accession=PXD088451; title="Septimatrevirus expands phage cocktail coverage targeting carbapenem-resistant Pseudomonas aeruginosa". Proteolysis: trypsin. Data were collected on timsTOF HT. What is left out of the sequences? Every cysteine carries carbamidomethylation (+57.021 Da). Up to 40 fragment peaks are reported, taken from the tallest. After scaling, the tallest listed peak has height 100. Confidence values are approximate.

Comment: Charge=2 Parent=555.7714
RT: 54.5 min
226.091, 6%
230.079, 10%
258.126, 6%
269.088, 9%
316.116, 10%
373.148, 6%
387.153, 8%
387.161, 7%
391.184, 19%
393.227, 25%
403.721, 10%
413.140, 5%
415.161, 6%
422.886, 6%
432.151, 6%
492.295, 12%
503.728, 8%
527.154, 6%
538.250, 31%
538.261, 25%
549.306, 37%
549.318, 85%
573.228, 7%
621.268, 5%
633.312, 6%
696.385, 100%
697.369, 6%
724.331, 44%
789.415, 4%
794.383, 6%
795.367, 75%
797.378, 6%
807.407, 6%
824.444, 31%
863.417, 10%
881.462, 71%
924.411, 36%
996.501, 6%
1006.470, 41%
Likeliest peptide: NDGQFGVAFR [99%]
PTMs: none
Measured neutral mass: 1109.528 Da
Residues whose order the peaks leave open: A8-R10
Identified fragments:
m/z 696.385: y6
m/z 549.318: y5
m/z 881.462: y8
m/z 824.444: y7
m/z 393.227: y3
m/z 492.295: y4
m/z 230.079: b2
m/z 269.088: b3-H2O
m/z 996.501: y9
m/z 415.161: b4
m/z 807.407: y7-NH3